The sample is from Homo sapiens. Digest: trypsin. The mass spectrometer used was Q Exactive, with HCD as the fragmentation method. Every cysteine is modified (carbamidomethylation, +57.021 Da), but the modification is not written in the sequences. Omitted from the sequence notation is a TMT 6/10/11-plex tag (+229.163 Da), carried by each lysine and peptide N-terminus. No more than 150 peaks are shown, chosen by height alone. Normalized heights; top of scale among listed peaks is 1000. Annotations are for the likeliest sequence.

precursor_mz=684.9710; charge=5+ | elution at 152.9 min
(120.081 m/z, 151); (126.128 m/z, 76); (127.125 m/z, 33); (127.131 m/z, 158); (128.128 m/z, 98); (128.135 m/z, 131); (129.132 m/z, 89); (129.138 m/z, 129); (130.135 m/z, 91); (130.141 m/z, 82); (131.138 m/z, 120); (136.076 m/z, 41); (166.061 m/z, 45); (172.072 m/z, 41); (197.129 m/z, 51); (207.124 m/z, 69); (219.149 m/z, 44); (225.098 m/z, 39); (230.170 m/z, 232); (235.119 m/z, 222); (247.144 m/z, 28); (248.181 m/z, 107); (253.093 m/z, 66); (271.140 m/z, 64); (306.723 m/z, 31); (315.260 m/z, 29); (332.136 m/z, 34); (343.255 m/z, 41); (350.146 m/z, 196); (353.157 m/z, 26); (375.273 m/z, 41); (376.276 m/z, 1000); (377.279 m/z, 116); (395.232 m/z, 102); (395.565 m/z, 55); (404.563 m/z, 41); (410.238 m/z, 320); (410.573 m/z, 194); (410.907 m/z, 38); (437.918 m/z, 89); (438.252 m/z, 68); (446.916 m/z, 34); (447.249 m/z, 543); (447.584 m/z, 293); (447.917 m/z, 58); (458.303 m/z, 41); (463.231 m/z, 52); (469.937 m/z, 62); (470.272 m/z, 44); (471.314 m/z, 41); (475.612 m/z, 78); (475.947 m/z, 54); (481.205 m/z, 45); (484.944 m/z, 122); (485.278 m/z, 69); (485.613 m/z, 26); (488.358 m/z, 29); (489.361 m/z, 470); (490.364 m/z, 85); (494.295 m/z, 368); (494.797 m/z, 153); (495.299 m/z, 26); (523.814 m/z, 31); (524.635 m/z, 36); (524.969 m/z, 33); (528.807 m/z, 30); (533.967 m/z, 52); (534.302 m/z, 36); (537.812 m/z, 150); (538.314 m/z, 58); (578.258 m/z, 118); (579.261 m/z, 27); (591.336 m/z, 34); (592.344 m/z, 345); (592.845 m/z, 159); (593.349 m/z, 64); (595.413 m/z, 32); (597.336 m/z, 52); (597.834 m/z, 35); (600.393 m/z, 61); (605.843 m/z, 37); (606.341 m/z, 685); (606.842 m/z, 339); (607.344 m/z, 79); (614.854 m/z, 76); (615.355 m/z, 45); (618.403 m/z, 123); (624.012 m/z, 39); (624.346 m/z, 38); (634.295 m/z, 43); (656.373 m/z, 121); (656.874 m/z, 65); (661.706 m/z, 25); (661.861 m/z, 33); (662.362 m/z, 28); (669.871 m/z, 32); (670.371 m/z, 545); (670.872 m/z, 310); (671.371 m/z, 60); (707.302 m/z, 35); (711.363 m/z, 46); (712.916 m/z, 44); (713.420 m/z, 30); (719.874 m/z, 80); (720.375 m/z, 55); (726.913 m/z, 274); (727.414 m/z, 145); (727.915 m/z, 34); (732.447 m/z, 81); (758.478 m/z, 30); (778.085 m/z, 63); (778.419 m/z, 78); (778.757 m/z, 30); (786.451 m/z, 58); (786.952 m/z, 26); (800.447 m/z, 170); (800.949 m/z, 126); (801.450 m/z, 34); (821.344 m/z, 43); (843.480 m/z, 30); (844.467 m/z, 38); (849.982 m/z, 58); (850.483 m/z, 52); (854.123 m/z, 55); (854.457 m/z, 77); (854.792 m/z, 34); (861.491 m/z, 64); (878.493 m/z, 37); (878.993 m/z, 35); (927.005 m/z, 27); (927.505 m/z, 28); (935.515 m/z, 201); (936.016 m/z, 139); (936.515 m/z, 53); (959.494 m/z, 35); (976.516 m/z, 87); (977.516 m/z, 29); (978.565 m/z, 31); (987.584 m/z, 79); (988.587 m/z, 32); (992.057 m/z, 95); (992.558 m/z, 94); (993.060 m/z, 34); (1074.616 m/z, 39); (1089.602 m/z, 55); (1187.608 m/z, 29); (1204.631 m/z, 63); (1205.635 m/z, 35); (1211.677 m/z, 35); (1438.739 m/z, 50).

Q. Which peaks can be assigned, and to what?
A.
120.081 immonium F
126.128 reporter ion
127.125 reporter ion
127.131 reporter ion
128.128 reporter ion
128.135 reporter ion
129.132 reporter ion
129.138 reporter ion
130.135 reporter ion
130.141 reporter ion
131.138 reporter ion
136.076 immonium Y
172.072 GN internal
207.124 PH-CO internal
219.149 FV-CO internal
225.098 SH internal
230.170 cleaved tag
235.119 PH internal
247.144 FV internal
253.093 HD internal
271.140 VGN internal
306.723 b(3)++
315.260 a(1)
343.255 b(1)
350.146 PHD internal
353.157 SHQ internal
376.276 y(1)
377.279 y(1) 13C
404.563 b(8)+++
447.249 b(9)+++
447.584 b(9)+++ 13C
447.917 b(9)+++ 13C2
463.231 LPHD internal
481.205 HDID internal
484.944 b(10)+++
485.278 b(10)+++ 13C
485.613 b(10)+++ 13C2
489.361 y(2)
490.364 y(2) 13C
494.295 b(6)++
494.797 b(6)++ 13C
495.299 b(6)++ 13C2
528.807 b(7)-H2O++
533.967 b(11)+++
534.302 b(11)+++ 13C
537.812 b(7)++
538.314 b(7)++ 13C
578.258 PHDID internal
579.261 PHDID internal 13C
595.413 b(3)-NH3
597.336 b(8)-H2O++
597.834 b(8)-H2O++ 13C
600.393 y(3)-H2O
606.341 b(8)++
606.842 b(8)++ 13C
607.344 b(8)++ 13C2
618.403 y(3)
624.012 b(14)+++
624.346 b(14)+++ 13C
661.706 b(15)+++
661.861 b(9)-NH3++
662.362 b(9)-NH3++ 13C
670.371 b(9)++
670.872 b(9)++ 13C
671.371 b(9)++ 13C2
707.302 PHDIDE internal
711.363 y(10)-NH3++
719.874 y(10)++
720.375 y(10)++ 13C
726.913 b(10)++
727.414 b(10)++ 13C
727.915 b(10)++ 13C2
732.447 y(4)
758.478 b(4)-NH3
778.085 b(18)+++
778.419 b(18)+++ 13C
778.757 b(18)+++ 13C2
800.447 b(11)++
800.949 b(11)++ 13C
801.450 b(11)++ 13C2
843.480 y(5)-H2O
844.467 y(5)-NH3
849.982 b(12)++
850.483 b(12)++ 13C
854.123 b(20)+++
854.457 b(20)+++ 13C
854.792 b(20)+++ 13C2
861.491 y(5)
878.493 b(13)++
878.993 b(13)++ 13C
927.005 b(14)-NH3++
927.505 b(14)-NH3++ 13C
935.515 b(14)++
936.016 b(14)++ 13C
936.515 b(14)++ 13C2
959.494 y(6)-NH3
976.516 y(6)
977.516 y(6) 13C
987.584 b(6)
988.587 b(6) 13C
992.057 b(15)++
992.558 b(15)++ 13C
993.060 b(15)++ 13C2
1074.616 b(7)
1089.602 y(7)
1187.608 y(8)-NH3
1204.631 y(8)
1205.635 y(8) 13C
1211.677 b(8)
1438.739 y(10)

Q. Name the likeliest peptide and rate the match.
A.
1. IIRYPDSHQLFVGNLPHDIDENELK - 99%

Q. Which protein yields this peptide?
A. Ras GTPase-activating protein-binding protein 2 (G3BP2, Q9UN86), residues 324 to 348.

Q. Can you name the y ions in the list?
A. y1, y2, y3, y4, y5, y6, y7, y8 and y10.

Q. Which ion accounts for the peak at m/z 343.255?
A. What appears at m/z 343.255 is b(1), namely the first residue (I), charge 1+.

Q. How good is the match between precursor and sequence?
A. Theoretical m/z = 684.9721, thus error = -1.7 ppm.